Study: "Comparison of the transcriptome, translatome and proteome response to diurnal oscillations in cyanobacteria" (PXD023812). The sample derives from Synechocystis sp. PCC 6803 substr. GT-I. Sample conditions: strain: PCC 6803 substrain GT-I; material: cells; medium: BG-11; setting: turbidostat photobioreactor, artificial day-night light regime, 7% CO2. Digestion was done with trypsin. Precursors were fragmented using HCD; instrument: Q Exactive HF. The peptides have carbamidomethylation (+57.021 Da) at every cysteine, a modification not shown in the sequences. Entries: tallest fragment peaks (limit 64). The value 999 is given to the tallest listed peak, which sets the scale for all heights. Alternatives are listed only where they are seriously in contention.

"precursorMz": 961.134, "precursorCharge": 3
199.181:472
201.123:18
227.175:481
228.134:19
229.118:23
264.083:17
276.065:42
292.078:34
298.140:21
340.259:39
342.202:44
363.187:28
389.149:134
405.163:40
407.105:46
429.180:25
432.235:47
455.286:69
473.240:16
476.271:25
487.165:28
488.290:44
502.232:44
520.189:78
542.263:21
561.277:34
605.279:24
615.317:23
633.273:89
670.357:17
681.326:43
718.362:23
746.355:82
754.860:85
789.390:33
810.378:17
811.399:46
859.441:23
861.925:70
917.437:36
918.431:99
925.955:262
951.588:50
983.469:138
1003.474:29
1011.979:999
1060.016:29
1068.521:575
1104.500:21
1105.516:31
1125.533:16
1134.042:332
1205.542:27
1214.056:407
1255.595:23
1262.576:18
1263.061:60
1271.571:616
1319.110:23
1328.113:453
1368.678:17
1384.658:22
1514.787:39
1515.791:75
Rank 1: LLLDCMLGDQTLFTRADEVEEAWR
Estimated confidence: very high
Lower-ranked matches: none
Formula: C125H197N33O41S2
Monoisotopic mass: 2880.3786 Da
Explained intensity: 91%
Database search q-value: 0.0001
From protein: Glucose-6-phosphate 1-dehydrogenase (zwf, P73411)
Observed mass: 2880.380 Da
Order taken from the database: T14-R15, A16-D17, V19-E20, A22-R24
Labelled peaks: 199.181 [a2], 201.123 [internal-LD-28], 227.175 [b2], 229.118 [internal-LD], 264.083 [internal-CM-28], 276.065 [internal-DC], 292.078 [internal-CM], 340.259 [b3], 342.202 [internal-LLD], 389.149 [internal-LDC], 405.163 [internal-CML], 407.105 [internal-DCM], 432.235 [y3], 455.286 [b4], 502.232 [internal-LLDC], 520.189 [internal-LDCM], 561.277 [y4], 615.317 [b5], 681.326 [y11^2], 718.362 [a6], 746.355 [b6], 754.860 [y12^2], 789.390 [y6], 811.399 [y13^2], 859.441 [b7], 861.925 [y14^2], 917.437 [y15-17^2], 918.431 [y7], 925.955 [y15^2], 983.469 [y16^2], 1003.474 [y17-17^2], 1011.979 [y17^2], 1060.016 [y18-17^2], 1068.521 [y18^2], 1104.500 [y9], 1125.533 [y19-17^2], 1134.042 [y19^2], 1205.542 [y20-17^2], 1214.056 [y20^2], 1263.061 [y21-17^2], 1271.571 [y21^2], 1319.110 [y22-18^2], 1328.113 [y22^2], 1384.658 [y23^2]